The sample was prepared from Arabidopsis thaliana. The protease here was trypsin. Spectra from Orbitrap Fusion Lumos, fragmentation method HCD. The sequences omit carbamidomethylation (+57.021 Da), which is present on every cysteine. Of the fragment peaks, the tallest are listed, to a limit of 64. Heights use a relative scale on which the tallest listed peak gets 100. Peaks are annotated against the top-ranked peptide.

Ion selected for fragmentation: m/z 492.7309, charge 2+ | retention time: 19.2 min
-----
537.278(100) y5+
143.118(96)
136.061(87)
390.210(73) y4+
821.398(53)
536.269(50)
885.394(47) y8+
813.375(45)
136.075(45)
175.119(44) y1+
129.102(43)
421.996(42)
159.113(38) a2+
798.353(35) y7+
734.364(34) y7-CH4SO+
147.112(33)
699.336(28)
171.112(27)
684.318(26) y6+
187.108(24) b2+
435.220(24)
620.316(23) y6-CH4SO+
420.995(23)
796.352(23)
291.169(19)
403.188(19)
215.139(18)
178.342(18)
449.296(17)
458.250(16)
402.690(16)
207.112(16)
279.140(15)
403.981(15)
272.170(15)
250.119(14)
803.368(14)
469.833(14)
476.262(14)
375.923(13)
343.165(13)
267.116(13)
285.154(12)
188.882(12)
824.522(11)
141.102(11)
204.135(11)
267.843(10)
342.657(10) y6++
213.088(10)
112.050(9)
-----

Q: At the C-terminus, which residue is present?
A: Arginine, i.e. R.

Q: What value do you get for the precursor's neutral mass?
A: 983.447 Da. Working: subtract the proton mass 1.00728 from the m/z, then multiply by 2.

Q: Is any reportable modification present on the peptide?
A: Yes - oxidation on M4.

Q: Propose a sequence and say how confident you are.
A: VSNM[Oxidation]FGGTR (prob. 0.99)

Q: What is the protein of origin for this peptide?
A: LIM domain-containing protein WLIM1 (WLIM1, Q94JX5), residues 99 to 107.